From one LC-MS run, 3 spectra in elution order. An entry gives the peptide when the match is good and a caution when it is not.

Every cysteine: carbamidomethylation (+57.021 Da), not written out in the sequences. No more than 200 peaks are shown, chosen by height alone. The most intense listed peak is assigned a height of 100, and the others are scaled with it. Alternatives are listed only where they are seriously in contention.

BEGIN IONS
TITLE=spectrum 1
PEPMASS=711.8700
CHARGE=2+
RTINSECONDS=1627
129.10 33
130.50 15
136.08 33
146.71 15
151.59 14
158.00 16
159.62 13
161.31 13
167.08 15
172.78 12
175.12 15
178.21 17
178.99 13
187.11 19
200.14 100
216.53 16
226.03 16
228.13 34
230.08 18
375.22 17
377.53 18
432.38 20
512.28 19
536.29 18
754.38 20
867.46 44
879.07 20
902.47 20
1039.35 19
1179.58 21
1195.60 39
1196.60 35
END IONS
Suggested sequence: NIDNVIQNHIDK
Conf.: highly likely
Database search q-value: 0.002; Source protein: ATPase/kinase involved in NAD metabolism-like protein (Fjoh_1586, A5FJJ4); Protein positions: 480-491; Organism: Flavobacterium johnsoniae
Identified fragments: 200.14 a2, 867.46 y7, 1195.60 y10, 1196.60 y10 M+1, 228.13 b2, 129.10 y1-18, 754.38 y6, 512.28 y4, 375.22 y3

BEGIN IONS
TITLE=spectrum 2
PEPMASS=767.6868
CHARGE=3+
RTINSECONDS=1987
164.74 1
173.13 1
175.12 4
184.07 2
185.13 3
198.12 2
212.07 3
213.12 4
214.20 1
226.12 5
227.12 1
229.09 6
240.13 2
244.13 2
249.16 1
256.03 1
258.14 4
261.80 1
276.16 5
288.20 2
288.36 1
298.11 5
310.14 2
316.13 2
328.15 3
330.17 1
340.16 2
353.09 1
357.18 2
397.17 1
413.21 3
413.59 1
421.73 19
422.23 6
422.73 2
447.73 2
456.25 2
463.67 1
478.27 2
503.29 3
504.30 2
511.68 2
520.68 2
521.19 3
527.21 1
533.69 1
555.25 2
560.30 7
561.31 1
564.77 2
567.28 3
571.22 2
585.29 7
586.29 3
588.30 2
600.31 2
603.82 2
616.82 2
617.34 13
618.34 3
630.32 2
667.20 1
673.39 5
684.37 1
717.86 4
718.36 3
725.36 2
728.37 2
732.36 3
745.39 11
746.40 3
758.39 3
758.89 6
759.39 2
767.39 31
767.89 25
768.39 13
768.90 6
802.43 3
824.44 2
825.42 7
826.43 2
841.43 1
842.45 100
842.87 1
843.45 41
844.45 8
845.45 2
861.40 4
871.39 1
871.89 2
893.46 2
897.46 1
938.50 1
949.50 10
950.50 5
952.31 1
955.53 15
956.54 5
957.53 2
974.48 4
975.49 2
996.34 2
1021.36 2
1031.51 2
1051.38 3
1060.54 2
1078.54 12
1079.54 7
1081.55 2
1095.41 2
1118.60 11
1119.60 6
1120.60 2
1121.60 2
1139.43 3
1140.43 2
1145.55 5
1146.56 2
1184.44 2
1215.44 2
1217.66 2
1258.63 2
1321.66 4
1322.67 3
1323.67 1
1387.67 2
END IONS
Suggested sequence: none found

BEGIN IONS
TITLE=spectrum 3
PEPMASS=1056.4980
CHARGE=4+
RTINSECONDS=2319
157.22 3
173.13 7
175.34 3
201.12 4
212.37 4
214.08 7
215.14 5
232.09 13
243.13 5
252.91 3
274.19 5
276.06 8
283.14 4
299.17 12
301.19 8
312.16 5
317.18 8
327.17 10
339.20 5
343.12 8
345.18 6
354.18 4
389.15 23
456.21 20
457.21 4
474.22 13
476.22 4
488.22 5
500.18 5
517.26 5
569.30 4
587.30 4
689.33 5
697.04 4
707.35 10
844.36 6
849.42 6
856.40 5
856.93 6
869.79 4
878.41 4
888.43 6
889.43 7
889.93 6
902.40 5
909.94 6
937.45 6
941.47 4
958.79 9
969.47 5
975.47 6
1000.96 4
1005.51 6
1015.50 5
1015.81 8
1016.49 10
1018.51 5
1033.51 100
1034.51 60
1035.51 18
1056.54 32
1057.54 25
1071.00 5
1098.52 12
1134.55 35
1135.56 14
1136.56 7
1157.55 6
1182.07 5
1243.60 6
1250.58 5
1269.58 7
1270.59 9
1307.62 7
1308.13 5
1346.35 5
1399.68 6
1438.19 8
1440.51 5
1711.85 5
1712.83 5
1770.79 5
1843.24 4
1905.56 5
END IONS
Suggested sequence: not identified

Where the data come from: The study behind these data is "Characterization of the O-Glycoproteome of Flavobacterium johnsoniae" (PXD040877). Source species: Flavobacterium johnsoniae UW101. Experimental condition: strain: UW101; extract: SDS-PAGE gel bands, trypsin digest. The protein sample was treated with trypsin for digestion. Run on Orbitrap Fusion Lumos.